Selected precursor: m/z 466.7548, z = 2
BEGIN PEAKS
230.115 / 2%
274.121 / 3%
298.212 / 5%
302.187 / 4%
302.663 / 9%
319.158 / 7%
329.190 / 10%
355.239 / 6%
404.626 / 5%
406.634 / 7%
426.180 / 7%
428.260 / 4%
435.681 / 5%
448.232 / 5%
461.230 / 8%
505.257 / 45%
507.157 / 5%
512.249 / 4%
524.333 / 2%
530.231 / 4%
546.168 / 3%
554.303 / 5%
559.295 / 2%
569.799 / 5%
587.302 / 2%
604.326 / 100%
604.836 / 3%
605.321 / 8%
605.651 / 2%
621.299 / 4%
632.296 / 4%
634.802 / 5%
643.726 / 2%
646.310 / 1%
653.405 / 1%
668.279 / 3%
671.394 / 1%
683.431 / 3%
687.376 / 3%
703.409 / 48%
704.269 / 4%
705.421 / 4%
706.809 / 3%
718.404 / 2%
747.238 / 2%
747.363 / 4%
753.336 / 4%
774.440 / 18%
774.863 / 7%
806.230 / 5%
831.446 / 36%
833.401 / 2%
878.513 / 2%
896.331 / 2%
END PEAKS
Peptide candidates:
- TGAVVGC[+57.0215]LR, 99%
Theoretical neutral mass: 931.4909 Da
Matched intensity: 49%
Bonds covered: 6 of 8
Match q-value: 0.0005
Measured neutral mass: 931.495 Da
Stretches of unproven order: C7-R9
Peak labels:
448.232  y3
505.257  y4
604.326  y5
302.663  y5^2
774.440  y7
831.446  y8
230.115  b3
587.302  y5-NH3
274.121  C[+57.0215]L internal

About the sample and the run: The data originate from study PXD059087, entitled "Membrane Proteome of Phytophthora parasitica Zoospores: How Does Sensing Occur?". The sample is from Phytophthora nicotianae. Cleaved with trypsin. Note that the instrument was timsTOF Pro.